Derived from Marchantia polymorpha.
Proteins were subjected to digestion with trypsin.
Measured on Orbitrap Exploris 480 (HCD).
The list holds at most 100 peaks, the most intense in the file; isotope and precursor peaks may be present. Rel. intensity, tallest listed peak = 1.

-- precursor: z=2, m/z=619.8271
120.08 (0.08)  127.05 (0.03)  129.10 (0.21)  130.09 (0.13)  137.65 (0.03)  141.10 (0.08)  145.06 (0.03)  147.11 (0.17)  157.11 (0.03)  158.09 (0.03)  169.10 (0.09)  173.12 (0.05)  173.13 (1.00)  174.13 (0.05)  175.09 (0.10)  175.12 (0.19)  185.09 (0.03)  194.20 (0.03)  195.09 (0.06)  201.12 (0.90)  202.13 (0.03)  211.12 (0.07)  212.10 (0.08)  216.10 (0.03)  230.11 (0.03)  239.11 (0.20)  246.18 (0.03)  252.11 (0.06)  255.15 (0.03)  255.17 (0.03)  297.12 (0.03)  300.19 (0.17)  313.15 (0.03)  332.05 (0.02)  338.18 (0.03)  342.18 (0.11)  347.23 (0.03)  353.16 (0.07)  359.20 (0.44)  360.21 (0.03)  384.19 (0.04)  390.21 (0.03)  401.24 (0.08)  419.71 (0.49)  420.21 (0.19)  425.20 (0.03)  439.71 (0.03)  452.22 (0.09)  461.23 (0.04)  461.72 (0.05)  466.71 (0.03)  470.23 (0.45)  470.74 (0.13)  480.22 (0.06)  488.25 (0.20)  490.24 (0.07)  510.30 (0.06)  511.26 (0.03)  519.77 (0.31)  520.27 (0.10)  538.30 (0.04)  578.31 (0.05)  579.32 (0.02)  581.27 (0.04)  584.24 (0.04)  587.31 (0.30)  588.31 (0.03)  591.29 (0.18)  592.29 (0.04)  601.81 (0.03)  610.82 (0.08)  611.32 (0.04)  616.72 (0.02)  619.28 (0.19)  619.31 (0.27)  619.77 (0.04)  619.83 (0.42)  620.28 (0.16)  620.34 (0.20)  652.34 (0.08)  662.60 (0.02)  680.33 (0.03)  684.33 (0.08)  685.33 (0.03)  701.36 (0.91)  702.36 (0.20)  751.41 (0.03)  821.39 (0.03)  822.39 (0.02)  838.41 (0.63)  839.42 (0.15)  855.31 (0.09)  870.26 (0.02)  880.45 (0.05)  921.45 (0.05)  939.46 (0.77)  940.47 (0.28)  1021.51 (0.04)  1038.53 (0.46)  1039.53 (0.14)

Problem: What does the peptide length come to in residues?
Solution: 11 residues in total.

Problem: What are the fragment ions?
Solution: 157.11 y1-H2O | 158.09 y1-NH3 | 173.13 a2 | 174.13 a2 M+1 | 175.12 y1 | 185.09 int. PS | 201.12 b2 | 202.13 b2 M+1 | 211.12 int. TH-CO | 239.11 int. TH | 252.11 int. HN | 300.19 b3 | 338.18 int. VTH | 342.18 y3-NH3 | 353.16 int. THN | 359.20 y3 | 360.21 y3 M+1 | 401.24 b4 | 419.71 y7²⁺ | 420.21 y7²⁺ M+1 | 452.22 int. VTHN | 461.23 y8-H2O²⁺ | 461.72 y8-NH3²⁺ | 470.23 y8²⁺ | 470.74 y8²⁺ M+1 | 480.22 int. HNVE | 488.25 y4 | 510.30 a5 | 511.26 y9-NH3²⁺ | 519.77 y9²⁺ | 520.27 y9²⁺ M+1 | 538.30 b5 | 587.31 y5 | 588.31 y5 M+1 | 610.82 p-H2O²⁺ | 611.32 p-H2O²⁺ M+1 | 619.83 p²⁺ | 652.34 b6 | 684.33 y6-NH3 | 685.33 y6-NH3 M+1 | 701.36 y6 | 702.36 y6 M+1 | 751.41 b7 | 821.39 y7-NH3 | 822.39 y7-NH3 M+1 | 838.41 y7 | 839.42 y7 M+1 | 880.45 b8 | 921.45 y8-H2O | 939.46 y8 | 940.47 y8 M+1 | 1021.51 y9-NH3 | 1038.53 y9 | 1039.53 y9 M+1

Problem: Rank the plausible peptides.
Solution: SIVTHNVEPSR (very high)

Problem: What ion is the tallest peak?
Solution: m/z 173.13 is assigned as a2, that is, the first 2 residues (SI), charge 1+, minus CO.

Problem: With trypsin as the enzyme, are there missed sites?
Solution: Zero missed sites.